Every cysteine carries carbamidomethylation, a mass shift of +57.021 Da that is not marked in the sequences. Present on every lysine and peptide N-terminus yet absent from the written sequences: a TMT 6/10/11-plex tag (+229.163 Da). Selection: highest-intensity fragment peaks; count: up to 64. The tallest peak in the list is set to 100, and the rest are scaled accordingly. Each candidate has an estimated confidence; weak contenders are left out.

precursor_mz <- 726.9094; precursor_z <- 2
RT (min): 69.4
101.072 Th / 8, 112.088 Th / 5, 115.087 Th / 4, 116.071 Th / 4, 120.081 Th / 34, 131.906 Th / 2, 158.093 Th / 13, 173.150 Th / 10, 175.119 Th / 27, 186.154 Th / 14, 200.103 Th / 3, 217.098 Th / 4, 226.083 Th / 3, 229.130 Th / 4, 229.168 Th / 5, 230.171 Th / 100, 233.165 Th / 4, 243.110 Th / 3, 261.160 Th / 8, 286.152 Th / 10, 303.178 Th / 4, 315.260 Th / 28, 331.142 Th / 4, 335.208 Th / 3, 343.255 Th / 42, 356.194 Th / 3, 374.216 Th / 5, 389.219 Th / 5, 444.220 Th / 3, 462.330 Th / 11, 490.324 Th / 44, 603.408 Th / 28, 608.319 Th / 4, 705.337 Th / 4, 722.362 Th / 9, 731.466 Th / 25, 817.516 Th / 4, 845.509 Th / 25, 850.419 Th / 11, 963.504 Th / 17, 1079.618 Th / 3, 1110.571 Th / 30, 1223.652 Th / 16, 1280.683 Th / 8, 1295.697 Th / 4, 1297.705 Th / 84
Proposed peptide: LFLQNFSAGAR - high
Matched intensity: 76%; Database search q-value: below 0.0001; Precursor neutral mass: 1451.804 Da
Fragment assignments: 101.07 -> imm(Q); 112.09 -> imm(R-NH3); 120.08 -> imm(F); 158.09 -> y_1-NH3; 175.12 -> y_1; 200.10 -> internal AGA; 229.13 -> y_2-NH3; 230.17 -> tag ion; 233.17 -> internal FL-CO; 243.11 -> internal QN; 261.16 -> internal FL; 286.15 -> y_3-NH3; 303.18 -> y_3; 315.26 -> a_1; 343.26 -> b_1; 356.19 -> internal LQN; 374.22 -> y_4; 389.22 -> internal FLQ; 444.22 -> y_5-NH3; 462.33 -> a_2; 490.32 -> b_2; 603.41 -> b_3; 608.32 -> y_6; 705.34 -> y_7-NH3; 722.36 -> y_7; 731.47 -> b_4; 817.52 -> a_5; 845.51 -> b_5; 850.42 -> y_8; 963.50 -> y_9; 1079.62 -> b_7; 1110.57 -> y_10

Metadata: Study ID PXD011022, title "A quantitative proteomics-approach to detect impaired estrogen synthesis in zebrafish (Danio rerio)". Source organism: Danio rerio. Recorded for this sample: material: testis; time: 21 days exposure. Protein digestion was performed with trypsin. Note that the instrument was Q Exactive.